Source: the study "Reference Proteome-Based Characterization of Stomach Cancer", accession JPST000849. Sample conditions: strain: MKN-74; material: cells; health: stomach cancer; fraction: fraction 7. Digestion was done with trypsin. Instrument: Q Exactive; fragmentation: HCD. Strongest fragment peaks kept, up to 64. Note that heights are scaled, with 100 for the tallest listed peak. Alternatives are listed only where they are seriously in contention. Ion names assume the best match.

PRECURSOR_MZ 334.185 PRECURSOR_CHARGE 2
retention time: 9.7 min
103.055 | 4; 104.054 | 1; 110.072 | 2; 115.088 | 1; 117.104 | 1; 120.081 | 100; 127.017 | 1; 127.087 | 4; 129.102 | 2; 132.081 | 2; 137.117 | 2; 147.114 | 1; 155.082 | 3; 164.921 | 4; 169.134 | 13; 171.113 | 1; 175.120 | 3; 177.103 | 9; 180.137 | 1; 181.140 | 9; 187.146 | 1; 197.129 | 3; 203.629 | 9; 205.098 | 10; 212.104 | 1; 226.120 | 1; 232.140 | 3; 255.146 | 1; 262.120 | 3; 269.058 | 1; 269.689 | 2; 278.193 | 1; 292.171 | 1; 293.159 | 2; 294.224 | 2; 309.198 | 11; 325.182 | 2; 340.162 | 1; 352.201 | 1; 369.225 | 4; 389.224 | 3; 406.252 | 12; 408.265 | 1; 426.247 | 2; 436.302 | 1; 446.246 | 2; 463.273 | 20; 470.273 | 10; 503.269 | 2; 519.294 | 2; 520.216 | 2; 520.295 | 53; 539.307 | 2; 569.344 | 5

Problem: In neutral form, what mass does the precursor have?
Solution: 666.355 Da, the result of (m/z minus 1.00728) times 2.

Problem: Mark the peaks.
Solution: imm F 120.08, int. GP-CO 127.09, int. GP 155.08, a2+ 177.10, y1+ 181.14, y4++ 203.63, b2+ 205.10, int. GGP 212.10, int. PGA 226.12, y5++ 232.14, b3+ 262.12, y3-NH3+ 292.17, y3+ 309.20, precursor-H2O++ 325.18, y4-NH3+ 389.22, y4+ 406.25, y5-NH3+ 446.25, y5+ 463.27, y6-NH3+ 503.27, y6+ 520.30

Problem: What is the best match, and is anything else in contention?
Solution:
* FGGPGAR[Label:13C(6)], probability 98%

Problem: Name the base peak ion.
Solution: For m/z 120.081, the assignment is imm F: the immonium ion of phenylalanine.

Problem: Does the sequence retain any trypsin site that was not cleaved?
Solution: No missed cleavages.

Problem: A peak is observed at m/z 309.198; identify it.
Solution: m/z 309.198 corresponds to y3+, i.e. the last 3 residues (GAR), charge 1+.